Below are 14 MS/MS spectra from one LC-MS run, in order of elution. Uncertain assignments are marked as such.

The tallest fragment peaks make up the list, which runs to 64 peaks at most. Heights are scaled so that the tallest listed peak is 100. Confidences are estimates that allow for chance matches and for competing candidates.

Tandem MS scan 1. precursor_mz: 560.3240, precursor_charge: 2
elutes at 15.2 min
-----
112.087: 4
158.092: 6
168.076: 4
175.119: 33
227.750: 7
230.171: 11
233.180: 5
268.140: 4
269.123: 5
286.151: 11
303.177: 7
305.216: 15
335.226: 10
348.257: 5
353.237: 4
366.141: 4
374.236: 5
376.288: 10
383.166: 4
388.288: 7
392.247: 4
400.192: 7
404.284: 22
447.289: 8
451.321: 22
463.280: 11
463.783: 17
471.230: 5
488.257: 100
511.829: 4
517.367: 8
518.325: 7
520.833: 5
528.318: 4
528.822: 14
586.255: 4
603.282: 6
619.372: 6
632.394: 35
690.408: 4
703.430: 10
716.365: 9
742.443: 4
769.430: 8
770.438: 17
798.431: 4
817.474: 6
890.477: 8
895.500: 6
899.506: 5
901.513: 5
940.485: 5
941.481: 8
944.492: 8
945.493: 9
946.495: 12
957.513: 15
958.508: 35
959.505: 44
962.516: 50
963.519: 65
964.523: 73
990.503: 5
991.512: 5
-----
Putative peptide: (+304.21)-VIDANQR
Reliability: very high
Explained intensity: 34% | Protein: Oxysterol-binding protein-related protein 6 (OSBPL6, Q9BZF3) | Protein's organism: Homo sapiens | Order not fixed by the main ion series: none
Annotation: 175.119: y1, 303.177: y2, 488.257: y4, 603.282: y5, 716.365: y6, 404.284: b1, 517.367: b2, 632.394: b3, 703.430: b4, 817.474: b5, 158.092: y1-NH3, 286.151: y2-NH3, 400.192: y3-NH3, 471.230: y4-NH3, 586.255: y5-NH3, 376.288: a1, 112.087: immonium R-NH3, 305.216: cleaved tag

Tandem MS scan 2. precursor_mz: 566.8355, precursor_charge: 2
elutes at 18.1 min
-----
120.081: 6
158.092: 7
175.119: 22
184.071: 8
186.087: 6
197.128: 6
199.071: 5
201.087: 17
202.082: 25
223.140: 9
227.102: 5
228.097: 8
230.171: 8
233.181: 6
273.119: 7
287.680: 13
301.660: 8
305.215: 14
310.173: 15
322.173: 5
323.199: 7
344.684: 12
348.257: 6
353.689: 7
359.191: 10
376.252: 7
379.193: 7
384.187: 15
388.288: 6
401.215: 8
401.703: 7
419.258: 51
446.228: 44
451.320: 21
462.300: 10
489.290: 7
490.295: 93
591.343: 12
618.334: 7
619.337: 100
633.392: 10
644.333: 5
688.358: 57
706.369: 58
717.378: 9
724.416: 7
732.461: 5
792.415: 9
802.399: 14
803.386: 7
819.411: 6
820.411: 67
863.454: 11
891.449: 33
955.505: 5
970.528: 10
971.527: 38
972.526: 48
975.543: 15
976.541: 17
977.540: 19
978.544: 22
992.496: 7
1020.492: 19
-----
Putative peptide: (+304.21)-AIGSVPER
Reliability: moderate
Next best: (+304.21)-VTGAVPER - very low
More than one sequence is compatible with the scan.
Annotation for the leading candidate: 175.119: y1, 401.215: y3, 644.333: y6, 376.252: b1, 633.392: b4, 732.461: b5, 158.092: y1-NH3, 384.187: y3-NH3, 348.257: a1, 305.215: cleaved tag

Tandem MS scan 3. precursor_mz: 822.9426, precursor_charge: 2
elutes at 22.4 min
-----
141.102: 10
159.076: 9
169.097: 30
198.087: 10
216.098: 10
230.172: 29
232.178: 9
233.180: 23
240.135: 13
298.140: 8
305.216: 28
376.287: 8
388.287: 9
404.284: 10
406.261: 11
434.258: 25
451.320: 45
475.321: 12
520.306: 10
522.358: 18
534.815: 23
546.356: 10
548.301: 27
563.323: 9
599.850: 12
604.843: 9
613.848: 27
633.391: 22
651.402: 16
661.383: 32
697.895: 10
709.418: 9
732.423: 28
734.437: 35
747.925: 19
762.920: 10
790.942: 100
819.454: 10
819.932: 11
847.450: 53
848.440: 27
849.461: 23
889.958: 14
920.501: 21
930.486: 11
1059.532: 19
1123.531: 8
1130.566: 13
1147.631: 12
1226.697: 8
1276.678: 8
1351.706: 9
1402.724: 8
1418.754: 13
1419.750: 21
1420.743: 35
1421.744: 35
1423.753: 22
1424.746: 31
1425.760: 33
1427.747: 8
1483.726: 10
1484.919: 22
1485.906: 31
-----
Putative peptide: (+304.21)-ENLADM(+15.99)EAK(+304.21)
Reliability: very high
Explained intensity: 46% | Protein: CAP-Gly domain-containing linker protein 1 (CLIP1, P30622) | Protein's organism: Homo sapiens | Order not fixed by the main ion series: none
Annotation: 451.320: y1, 522.358: y2, 651.402: y3, 434.258: b1, 548.301: b2, 661.383: b3, 732.423: b4, 847.450: b5, 1123.531: b7, 734.437: y4-CH4SO, 849.461: y5-CH4SO, 920.501: y6-CH4SO, 1147.631: y8-CH4SO, 930.486: b6-CH4SO, 1059.532: b7-CH4SO, 1130.566: b8-CH4SO, 406.261: a1, 520.306: a2, 633.391: a3, 819.454: a5, 790.942: precursor-CH4SO^2, 305.216: cleaved tag

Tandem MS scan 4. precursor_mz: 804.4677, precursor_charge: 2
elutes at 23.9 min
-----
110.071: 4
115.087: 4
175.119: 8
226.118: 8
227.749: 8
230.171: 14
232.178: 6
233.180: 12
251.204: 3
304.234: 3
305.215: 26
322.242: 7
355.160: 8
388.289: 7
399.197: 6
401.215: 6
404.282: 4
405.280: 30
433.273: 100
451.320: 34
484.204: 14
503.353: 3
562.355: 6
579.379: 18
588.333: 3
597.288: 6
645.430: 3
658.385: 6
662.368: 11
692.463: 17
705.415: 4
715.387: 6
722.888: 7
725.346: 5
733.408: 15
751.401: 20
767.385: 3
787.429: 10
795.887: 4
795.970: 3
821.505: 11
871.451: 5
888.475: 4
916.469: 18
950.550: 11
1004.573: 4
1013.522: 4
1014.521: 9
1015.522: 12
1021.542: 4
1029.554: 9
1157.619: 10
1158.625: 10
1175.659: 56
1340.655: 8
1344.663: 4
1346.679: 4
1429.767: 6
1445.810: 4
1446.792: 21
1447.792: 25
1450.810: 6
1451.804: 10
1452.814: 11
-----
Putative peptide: (+304.21)-QPQEELQK(+304.21)
Reliability: very high
Explained intensity: 57% | Protein: Peroxisome proliferator-activated receptor gamma coactivator-related protein 1 (PPRC1, Q5VV67) | Protein's organism: Homo sapiens | Order not fixed by the main ion series: P2-Q3
Annotation: 451.320: y1, 579.379: y2, 692.463: y3, 821.505: y4, 950.550: y5, 1175.659: y7, 588.333: y7^2, 433.273: b1, 658.385: b3, 787.429: b4, 916.469: b5, 1029.554: b6, 1157.619: b7, 562.355: y2-NH3, 1158.625: y7-NH3, 405.280: a1, 888.475: a5, 226.118: int PQ, 355.160: int PQE, 484.204: int PQEE, 597.288: int PQEEL, 725.346: int PQEELQ, 305.215: cleaved tag

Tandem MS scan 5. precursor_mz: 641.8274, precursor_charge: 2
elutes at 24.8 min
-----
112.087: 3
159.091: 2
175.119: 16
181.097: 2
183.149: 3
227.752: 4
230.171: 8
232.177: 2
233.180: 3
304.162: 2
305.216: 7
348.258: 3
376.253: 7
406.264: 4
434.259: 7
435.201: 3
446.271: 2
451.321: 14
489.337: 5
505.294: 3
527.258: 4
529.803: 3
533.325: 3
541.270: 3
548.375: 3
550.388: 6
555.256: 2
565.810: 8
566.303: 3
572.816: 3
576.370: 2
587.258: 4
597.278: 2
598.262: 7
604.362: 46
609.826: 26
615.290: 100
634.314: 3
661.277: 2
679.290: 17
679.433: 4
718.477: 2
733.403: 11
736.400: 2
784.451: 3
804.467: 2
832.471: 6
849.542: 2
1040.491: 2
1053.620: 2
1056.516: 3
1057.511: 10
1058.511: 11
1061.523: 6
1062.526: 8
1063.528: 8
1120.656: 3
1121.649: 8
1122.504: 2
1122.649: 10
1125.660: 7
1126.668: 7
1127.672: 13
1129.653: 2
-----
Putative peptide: (+304.21)-ALDPM(+15.99)MER
Reliability: high
Next best: (+304.21)-ALDPMM(+15.99)ER - very low
Localization is not certain.
Explained intensity: 50% | Protein: Serine/threonine-protein kinase 3 (STK3, Q13188) | Protein's organism: Homo sapiens | Order not fixed by the main ion series: P4-M5
Annotation for the leading candidate: 175.119: y1, 304.162: y2, 435.201: y3, 679.290: y5, 376.253: b1, 489.337: b2, 604.362: b3, 615.290: y5-CH4SO, 661.277: y5-H2O, 784.451: b5-CH4SO, 348.258: a1, 576.370: a3, 609.826: precursor-CH4SO^2, 112.087: immonium R-NH3, 305.216: cleaved tag

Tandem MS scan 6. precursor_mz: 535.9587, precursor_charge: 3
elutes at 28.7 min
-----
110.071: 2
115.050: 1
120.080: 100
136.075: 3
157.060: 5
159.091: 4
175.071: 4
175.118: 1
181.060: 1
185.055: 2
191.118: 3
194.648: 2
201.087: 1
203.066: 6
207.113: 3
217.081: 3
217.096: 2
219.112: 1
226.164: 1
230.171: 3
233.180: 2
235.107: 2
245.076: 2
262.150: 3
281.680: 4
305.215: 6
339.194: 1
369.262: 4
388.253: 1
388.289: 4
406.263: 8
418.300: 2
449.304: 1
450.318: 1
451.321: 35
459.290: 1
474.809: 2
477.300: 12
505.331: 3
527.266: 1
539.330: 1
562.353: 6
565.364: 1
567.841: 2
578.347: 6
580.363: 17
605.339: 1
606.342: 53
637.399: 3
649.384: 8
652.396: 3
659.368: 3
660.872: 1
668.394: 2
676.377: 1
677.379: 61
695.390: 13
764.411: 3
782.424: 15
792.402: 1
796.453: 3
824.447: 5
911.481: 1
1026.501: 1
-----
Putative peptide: (+304.21)-TAEAFSDEK(+304.21)
Reliability: very high
Explained intensity: 86% | Protein: tRNA (guanine(37)-N(1))-methyltransferase (TRMT5, Q32P41) | Protein's organism: Homo sapiens | Order not fixed by the main ion series: none
Annotation: 451.321: y1, 226.164: y1^2, 580.363: y2, 695.390: y3, 782.424: y4, 406.263: b1, 477.300: b2, 606.342: b3, 677.379: b4, 824.447: b5, 911.481: b6, 1026.501: b7, 562.353: y2-H2O, 281.680: y2-H2O^2, 339.194: y3-H2O^2, 764.411: y4-H2O, 459.290: b2-H2O, 659.368: b4-H2O, 449.304: a2, 578.347: a3, 649.384: a4, 796.453: a5, 175.071: int SD-CO, 185.055: int SD-H2O, 191.118: int AF-CO, 201.087: int AE, 203.066: int SD, 207.113: int FS-CO, 217.081: int DE-CO, 217.096: int FS-H2O, 219.112: int AF, 235.107: int FS, 245.076: int DE, 120.080: immonium F, 305.215: cleaved tag

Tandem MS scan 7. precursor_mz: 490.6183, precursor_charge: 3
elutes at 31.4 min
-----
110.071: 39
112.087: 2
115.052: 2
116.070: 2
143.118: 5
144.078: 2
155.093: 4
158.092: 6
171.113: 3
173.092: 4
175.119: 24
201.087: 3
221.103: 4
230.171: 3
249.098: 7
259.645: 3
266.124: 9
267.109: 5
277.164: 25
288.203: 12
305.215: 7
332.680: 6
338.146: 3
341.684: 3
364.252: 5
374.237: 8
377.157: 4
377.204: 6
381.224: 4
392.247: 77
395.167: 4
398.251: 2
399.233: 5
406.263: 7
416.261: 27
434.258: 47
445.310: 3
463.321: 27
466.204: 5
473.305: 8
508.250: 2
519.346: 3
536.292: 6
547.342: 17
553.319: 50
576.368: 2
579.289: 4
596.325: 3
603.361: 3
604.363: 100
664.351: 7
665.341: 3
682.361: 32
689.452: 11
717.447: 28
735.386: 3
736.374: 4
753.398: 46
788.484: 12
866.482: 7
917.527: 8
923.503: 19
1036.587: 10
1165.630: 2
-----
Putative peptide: (+304.21)-ELGLAEHQLR
Reliability: very high
Explained intensity: 80% | Protein: Integrator complex subunit 11 (INTS11, Q5TA45) | Protein's organism: Homo sapiens | Order not fixed by the main ion series: none
Annotation: 175.119: y1, 288.203: y2, 416.261: y3, 553.319: y4, 277.164: y4^2, 682.361: y5, 341.684: y5^2, 753.398: y6, 377.204: y6^2, 866.482: y7, 923.503: y8, 1036.587: y9, 434.258: b1, 547.342: b2, 604.363: b3, 717.447: b4, 788.484: b5, 917.527: b6, 158.092: y1-NH3, 398.251: y3-H2O, 399.233: y3-NH3, 536.292: y4-NH3, 664.351: y5-H2O, 665.341: y5-NH3, 332.680: y5-H2O^2, 735.386: y6-H2O, 736.374: y6-NH3, 406.263: a1, 519.346: a2, 576.368: a3, 689.452: a4, 143.118: int LG-CO, 171.113: int LG, 173.092: int AE-CO, 201.087: int AE, 249.098: int EH-H2O, 266.124: int HQ, 267.109: int EH, 338.146: int AEH, 377.157: int EHQ-H2O, 395.167: int EHQ, 466.204: int AEHQ, 508.250: int EHQL, 110.071: immonium H, 112.087: immonium R-NH3, 305.215: cleaved tag

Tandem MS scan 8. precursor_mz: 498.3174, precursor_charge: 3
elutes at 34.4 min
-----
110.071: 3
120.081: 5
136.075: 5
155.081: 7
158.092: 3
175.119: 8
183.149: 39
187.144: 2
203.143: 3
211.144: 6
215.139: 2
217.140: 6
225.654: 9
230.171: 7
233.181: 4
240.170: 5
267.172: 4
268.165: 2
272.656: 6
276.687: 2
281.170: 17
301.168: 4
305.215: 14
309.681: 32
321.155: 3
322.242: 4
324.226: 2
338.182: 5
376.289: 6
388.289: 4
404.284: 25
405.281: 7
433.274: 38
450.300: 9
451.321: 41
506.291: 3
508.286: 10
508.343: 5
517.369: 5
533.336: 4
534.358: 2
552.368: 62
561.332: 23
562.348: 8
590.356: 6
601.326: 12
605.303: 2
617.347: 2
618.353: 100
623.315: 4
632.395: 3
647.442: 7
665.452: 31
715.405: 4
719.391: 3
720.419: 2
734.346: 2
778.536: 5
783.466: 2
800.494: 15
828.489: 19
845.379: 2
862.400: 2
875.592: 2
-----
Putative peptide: (+304.21)-QQGPILTK(+304.21)
Reliability: very high
Explained intensity: 66% | Protein: Isoform 4 of Interleukin enhancer-binding factor 3 (ILF3, Q12906-4) | Protein's organism: Homo sapiens | Order not fixed by the main ion series: none
Annotation: 451.321: y1, 552.368: y2, 276.687: y2^2, 665.452: y3, 778.536: y4, 875.592: y5, 433.274: b1, 561.332: b2, 618.353: b3, 715.405: b4, 828.489: b5, 534.358: y2-H2O, 647.442: y3-H2O, 324.226: y3-H2O^2, 601.326: b3-NH3, 405.281: a1, 533.336: a2, 590.356: a3, 800.494: a5, 155.081: int GP, 183.149: int PI-CO, 187.144: int LT-CO, 211.144: int PI, 215.139: int LT, 268.165: int GPI, 305.215: cleaved tag

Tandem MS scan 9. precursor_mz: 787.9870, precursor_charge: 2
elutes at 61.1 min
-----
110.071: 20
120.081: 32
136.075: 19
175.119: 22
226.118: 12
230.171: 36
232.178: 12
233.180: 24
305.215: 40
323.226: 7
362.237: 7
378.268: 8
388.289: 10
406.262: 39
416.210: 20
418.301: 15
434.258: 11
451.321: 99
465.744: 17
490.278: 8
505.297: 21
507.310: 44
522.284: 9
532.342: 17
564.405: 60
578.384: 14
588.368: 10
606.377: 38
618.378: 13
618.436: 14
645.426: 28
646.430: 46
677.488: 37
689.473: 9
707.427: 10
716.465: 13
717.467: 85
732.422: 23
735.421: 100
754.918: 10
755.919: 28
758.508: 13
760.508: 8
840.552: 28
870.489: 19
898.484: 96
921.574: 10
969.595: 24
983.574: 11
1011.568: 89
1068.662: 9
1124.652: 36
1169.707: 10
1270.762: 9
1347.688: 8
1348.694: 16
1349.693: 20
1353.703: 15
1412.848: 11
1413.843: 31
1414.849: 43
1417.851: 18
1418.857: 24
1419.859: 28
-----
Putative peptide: (+304.21)-TTVEYLIK(+304.21)
Reliability: very high
Explained intensity: 51% | Protein: Acetyl-CoA carboxylase 1 (ACACA, Q13085) | Protein's organism: Homo sapiens | Order not fixed by the main ion series: none
Annotation: 451.321: y1, 564.405: y2, 677.488: y3, 840.552: y4, 969.595: y5, 1068.662: y6, 1169.707: y7, 406.262: b1, 507.310: b2, 606.377: b3, 735.421: b4, 898.484: b5, 1011.568: b6, 1124.652: b7, 588.368: b3-H2O, 378.268: a1, 578.384: a3, 707.427: a4, 870.489: a5, 983.574: a6, 136.075: immonium Y, 305.215: cleaved tag

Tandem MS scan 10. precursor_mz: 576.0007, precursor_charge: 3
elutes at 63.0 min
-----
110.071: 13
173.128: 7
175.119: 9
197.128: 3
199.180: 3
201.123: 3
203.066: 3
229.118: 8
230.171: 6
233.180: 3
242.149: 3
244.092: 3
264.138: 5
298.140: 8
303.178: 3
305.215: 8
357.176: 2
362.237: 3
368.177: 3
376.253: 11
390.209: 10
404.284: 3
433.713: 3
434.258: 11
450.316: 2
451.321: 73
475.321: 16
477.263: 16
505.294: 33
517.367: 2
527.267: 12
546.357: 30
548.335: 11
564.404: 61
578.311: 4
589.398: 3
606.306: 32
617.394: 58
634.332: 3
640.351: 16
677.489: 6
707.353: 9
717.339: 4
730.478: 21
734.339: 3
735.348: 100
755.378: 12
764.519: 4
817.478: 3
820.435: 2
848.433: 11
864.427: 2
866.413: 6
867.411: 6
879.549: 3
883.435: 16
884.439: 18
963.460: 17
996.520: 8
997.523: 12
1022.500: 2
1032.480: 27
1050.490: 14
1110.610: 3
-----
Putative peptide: (+304.21)-AVAAIIQDIHSQR
Reliability: very high
Explained intensity: 35% | Protein: RNA-binding protein 20 (RBM20, Q5T481) | Protein's organism: Homo sapiens | Order not fixed by the main ion series: none
Annotation: 175.119: y1, 303.178: y2, 390.209: y3, 527.267: y4, 264.138: y4^2, 640.351: y5, 755.378: y6, 883.435: y7, 996.520: y8, 376.253: b1, 475.321: b2, 546.357: b3, 617.394: b4, 730.478: b5, 866.413: y7-NH3, 433.713: y7-NH3^2, 589.398: a4, 242.149: int VAA, 357.176: int IQD, 110.071: immonium H, 305.215: cleaved tag, 867.411: y7-NH3 iso1, 884.439: y7 iso1

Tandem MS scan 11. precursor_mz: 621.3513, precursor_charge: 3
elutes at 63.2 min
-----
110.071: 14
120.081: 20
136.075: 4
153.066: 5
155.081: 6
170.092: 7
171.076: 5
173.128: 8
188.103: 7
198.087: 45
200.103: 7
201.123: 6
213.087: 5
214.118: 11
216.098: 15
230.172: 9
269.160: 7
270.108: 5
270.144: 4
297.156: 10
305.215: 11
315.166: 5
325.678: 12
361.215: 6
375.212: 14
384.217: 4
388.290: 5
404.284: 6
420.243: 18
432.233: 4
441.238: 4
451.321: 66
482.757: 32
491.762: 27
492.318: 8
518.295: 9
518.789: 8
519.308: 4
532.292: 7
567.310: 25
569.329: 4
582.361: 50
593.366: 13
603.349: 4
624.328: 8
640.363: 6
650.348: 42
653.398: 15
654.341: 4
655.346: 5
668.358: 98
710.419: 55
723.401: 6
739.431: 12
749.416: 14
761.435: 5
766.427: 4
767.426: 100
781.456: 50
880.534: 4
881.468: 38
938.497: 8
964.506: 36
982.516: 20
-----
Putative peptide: (+304.21)-DFTVNTVAGAMK(+304.21)
Reliability: very high
Explained intensity: 74% | Protein: Rho GTPase-activating protein 35 (ARHGAP35, Q9NRY4) | Protein's organism: Homo sapiens | Order not fixed by the main ion series: none
Annotation: 451.321: y1, 582.361: y2, 653.398: y3, 710.419: y4, 781.456: y5, 420.243: b1, 567.310: b2, 668.358: b3, 767.426: b4, 881.468: b5, 982.516: b6, 650.348: b3-H2O, 749.416: b4-H2O, 964.506: b6-H2O, 640.363: a3, 739.431: a4, 173.128: int TV-CO, 188.103: int NT-CO, 198.087: int NT-H2O, 200.103: int AGA, 201.123: int TV, 214.118: int VN, 216.098: int NT, 297.156: int TVN-H2O, 315.166: int TVN, 120.081: immonium F, 305.215: cleaved tag

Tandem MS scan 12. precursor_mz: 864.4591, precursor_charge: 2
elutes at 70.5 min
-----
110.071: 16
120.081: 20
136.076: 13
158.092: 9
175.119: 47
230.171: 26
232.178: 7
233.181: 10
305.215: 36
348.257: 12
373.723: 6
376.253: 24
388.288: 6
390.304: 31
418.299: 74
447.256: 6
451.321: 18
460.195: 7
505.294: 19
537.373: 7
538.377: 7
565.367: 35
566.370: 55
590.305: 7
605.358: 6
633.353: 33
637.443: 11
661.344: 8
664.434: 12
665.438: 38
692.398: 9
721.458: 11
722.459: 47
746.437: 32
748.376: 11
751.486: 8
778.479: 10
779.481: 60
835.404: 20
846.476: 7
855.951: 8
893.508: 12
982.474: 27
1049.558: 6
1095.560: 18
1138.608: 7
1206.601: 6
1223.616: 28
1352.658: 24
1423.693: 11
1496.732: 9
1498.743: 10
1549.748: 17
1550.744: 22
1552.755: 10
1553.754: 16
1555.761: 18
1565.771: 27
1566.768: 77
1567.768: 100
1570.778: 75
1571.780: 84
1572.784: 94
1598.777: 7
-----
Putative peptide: (+304.21)-AEQLFSSALC(+57.02)AAR
Reliability: very high
Explained intensity: 28% | Protein: Chronophin (PDXP, Q96GD0) | Protein's organism: Homo sapiens | Order not fixed by the main ion series: L9-A12
Annotation: 175.119: y1, 590.305: y5, 661.344: y6, 748.376: y7, 835.404: y8, 982.474: y9, 1095.560: y10, 1223.616: y11, 1352.658: y12, 376.253: b1, 505.294: b2, 633.353: b3, 746.437: b4, 893.508: b5, 1138.608: b8, 158.092: y1-NH3, 460.195: y4-NH3, 1206.601: y11-NH3, 1049.558: b7-H2O, 348.257: a1, 605.358: a3, 855.951: precursor-NH3^2, 120.081: immonium F, 305.215: cleaved tag

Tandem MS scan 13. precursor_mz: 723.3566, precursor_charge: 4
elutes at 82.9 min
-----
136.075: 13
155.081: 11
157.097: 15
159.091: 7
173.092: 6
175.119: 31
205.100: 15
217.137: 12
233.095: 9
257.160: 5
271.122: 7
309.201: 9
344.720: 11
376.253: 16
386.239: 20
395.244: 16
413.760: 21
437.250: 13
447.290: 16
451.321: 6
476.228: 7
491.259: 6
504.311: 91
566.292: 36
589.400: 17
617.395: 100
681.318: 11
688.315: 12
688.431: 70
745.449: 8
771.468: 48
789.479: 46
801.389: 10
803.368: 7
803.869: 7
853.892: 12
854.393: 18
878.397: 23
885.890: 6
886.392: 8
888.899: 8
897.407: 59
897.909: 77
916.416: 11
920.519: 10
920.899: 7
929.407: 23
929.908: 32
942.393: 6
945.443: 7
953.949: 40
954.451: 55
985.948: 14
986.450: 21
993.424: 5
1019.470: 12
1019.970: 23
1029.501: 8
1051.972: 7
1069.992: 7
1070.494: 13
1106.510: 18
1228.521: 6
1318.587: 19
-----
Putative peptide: (+304.21)-AAGLATMISTMRPDIDNM(+15.99)DEYVR
Reliability: high
Explained intensity: 79% | Protein: Splicing factor 3B subunit 1 (SF3B1, O75533) | Protein's organism: Homo sapiens | Order not fixed by the main ion series: T10-D16, N17-M18, Y21-V22
Annotation: 175.119: y1, 437.250: y3, 566.292: y4, 681.318: y5, 942.393: y7, 885.890: y14^2, 929.407: y15^2, 985.948: y16^2, 376.253: b1, 447.290: b2, 504.311: b3, 617.395: b4, 688.431: b5, 789.479: b6, 920.519: b7, 257.160: y2-NH3, 878.397: y7-CH4SO, 993.424: y8-CH4SO, 1106.510: y9-CH4SO, 1318.587: y11-CH4SO, 853.892: y14-CH4SO^2, 897.407: y15-CH4SO^2, 920.899: y15-NH3^2, 953.949: y16-CH4SO^2, 771.468: b6-H2O, 589.400: a4, 155.081: int AT-H2O, 173.092: int AT, 205.100: int TM-CO, 233.095: int TM, 476.228: int STMR, 136.075: immonium Y, 854.393: y14-CH4SO^2 iso1, 886.392: y14^2 iso1, 897.909: y15-CH4SO^2 iso1, 929.908: y15^2 iso1, 954.451: y16-CH4SO^2 iso1, 986.450: y16^2 iso1

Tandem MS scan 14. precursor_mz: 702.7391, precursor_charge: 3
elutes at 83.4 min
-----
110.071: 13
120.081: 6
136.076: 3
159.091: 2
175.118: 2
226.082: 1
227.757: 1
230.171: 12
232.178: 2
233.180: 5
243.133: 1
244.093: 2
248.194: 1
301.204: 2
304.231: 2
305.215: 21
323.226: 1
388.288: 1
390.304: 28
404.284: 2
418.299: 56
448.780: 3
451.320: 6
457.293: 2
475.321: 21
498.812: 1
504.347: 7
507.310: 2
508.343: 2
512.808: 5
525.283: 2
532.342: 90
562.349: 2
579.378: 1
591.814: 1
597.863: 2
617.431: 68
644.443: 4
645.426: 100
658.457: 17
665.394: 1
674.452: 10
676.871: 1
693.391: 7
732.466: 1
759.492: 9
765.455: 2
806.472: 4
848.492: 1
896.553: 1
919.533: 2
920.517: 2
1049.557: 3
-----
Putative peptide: (+304.21)-LDILHQVAM(+15.99)WQK(+304.21)
Reliability: very high
Explained intensity: 28% | Protein: Large ribosomal subunit protein uL4m (MRPL4, Q9BYD3) | Protein's organism: Homo sapiens | Order not fixed by the main ion series: D2-L4
Annotation: 451.320: y1, 579.378: y2, 765.455: y3, 418.299: b1, 759.492: b4, 896.553: b5, 448.780: b5^2, 512.808: b6^2, 562.349: b7^2, 597.863: b8^2, 848.492: y4-CH4SO, 919.533: y5-CH4SO, 390.304: a1, 110.071: immonium H, 159.091: immonium W, 305.215: cleaved tag

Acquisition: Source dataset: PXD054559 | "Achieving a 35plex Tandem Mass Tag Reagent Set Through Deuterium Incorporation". Sample origin: Homo sapiens. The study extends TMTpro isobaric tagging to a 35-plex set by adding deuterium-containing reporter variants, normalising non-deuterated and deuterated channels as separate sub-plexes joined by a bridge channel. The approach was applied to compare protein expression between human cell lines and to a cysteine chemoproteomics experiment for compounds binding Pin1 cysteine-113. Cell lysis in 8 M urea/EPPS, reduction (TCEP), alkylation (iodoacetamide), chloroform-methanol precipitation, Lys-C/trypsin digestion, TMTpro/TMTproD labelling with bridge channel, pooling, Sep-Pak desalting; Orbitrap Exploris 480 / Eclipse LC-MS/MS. Experimental condition: material: cells. Digestion: trypsin. Fragmentation mode: HCD.